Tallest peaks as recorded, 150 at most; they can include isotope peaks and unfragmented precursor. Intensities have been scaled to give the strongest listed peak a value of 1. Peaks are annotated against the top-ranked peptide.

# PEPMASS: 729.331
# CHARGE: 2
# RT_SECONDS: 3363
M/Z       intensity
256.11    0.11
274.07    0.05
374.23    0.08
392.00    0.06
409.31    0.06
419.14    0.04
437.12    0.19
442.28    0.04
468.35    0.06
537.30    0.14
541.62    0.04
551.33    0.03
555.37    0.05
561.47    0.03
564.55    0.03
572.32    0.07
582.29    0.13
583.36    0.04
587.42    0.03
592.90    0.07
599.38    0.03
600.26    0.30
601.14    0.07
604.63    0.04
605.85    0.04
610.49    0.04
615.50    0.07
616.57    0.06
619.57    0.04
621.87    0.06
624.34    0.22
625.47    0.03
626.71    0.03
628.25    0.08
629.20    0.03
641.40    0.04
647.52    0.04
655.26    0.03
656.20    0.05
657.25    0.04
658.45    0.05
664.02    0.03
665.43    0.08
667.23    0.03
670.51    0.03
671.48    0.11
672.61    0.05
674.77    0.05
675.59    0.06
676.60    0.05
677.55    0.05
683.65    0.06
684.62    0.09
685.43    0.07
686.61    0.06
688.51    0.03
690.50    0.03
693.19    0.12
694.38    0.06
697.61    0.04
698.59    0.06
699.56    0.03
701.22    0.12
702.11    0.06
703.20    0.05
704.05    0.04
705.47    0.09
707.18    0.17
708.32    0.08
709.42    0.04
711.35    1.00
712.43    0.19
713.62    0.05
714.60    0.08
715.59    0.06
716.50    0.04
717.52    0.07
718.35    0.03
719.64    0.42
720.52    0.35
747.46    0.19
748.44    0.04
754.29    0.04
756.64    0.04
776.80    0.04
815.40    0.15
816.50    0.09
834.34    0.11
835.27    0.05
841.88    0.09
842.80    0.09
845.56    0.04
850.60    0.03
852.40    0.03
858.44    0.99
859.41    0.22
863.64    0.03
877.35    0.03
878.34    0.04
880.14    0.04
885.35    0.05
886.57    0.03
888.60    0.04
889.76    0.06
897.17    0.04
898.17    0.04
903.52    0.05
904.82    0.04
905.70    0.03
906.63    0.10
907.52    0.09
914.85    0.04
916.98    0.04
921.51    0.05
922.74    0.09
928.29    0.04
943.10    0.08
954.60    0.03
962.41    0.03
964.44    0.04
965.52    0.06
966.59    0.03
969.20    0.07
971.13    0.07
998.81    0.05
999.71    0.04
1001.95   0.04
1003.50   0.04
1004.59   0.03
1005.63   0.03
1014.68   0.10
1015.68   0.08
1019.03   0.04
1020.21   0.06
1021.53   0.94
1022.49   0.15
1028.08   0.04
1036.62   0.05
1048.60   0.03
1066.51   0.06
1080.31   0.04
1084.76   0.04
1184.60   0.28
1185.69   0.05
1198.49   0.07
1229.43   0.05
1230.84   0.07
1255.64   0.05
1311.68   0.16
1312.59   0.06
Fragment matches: 374.23 (y3), 537.30 (y4), 624.34 (y5), 711.35 (y6), 858.44 (y7), 1021.53 (y8), 1184.60 (y9), 1255.64 (y10), 274.07 (b3), 437.12 (b4), 600.26 (b5), 747.46 (b6), 834.34 (b7), 1198.49 (b10), 1311.68 (b11), 1003.50 (y8-H2O), 256.11 (b3-H2O), 419.14 (b4-H2O), 582.29 (b5-H2O), 1066.51 (b9-H2O), 583.36 (b5-H2O+i), 601.14 (b5+i), 625.47 (y5+i), 712.43 (y6+i), 748.44 (b6+i), 835.27 (b7+i), 859.41 (y7+i), 1004.59 (y8-H2O+i), 1022.49 (y8+i), 1185.69 (y9+i), 1312.59 (b11+i)
Top hit: DSAYYFSSYNIK
Estimated confidence: 99%
Lower-ranked matches: none found
Modifications: none
Chemical formula: C68H92N14O22
Explained intensity: 46%
Protein: Carbamoyl-phosphate synthase large subunit (SAMN02745229_01268, A0A1M5X469)
Residues: 532-543

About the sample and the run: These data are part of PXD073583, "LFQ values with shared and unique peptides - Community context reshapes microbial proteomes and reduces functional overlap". Cell pellets sonicated, proteins separated by SDS-PAGE with in-gel digestion, or S-Trap plus basic pH reversed-phase fractionation for pairwise pellets; supernatants enriched with StrataClean beads then gel. C18 nanoLC, CID data-dependent MS/MS on LTQ Orbitrap, Velos Pro or Elite. Sample conditions: medium: YCFA medium. The enzyme used for digestion was trypsin. The technique used to fragment the peptides was CID. MS2 resolution: low (0.5 m/z tolerance).